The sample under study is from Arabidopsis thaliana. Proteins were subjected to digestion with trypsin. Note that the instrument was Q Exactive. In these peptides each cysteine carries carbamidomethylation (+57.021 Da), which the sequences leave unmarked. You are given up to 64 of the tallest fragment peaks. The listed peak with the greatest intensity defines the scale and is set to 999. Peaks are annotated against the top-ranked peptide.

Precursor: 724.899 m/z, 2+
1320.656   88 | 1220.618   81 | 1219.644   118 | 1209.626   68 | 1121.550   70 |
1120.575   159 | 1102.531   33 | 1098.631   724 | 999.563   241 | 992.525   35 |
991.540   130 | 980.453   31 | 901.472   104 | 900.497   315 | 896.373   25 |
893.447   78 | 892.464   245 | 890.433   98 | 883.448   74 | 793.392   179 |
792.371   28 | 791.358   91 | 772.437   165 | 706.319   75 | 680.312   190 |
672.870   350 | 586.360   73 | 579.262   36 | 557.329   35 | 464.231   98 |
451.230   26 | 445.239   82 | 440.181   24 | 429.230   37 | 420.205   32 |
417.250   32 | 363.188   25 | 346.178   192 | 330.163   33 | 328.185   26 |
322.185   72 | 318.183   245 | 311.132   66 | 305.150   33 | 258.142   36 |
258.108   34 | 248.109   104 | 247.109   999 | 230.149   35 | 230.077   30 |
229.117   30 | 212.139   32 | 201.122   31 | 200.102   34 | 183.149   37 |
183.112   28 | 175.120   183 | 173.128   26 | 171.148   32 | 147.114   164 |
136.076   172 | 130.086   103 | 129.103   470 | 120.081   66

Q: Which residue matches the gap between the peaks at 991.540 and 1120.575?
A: Observed difference: 129.035. Matching residue: glutamate (E). Residue mass: 129.043.

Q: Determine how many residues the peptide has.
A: Peptide length = 13 residues.

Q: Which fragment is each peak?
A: 129.103 [y1-H2O+], 130.086 [y1-NH3+], 147.114 [y1+], 212.139 [b2-H2O+], 230.149 [b2+], 258.142 [y2-H2O+], 328.185 [internal VEV], 363.188 [y3+], 464.231 [y4+], 557.329 [b5+], 579.262 [y5+], 680.312 [y6+], 793.392 [y7+], 892.464 [y8+], 991.540 [y9+], 1120.575 [y10+], 1219.644 [y11+]

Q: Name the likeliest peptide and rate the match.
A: KTVEVVLTDTSEK
Reliability: near certain, 99%

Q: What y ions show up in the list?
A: y1, y3, y4, y5, y6, y7, y8, y9, y10 and y11.

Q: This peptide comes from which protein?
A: Protein AIG2 B (AIG2B, Q9MBH2), residues 90 to 102 (shared; other genes: 3).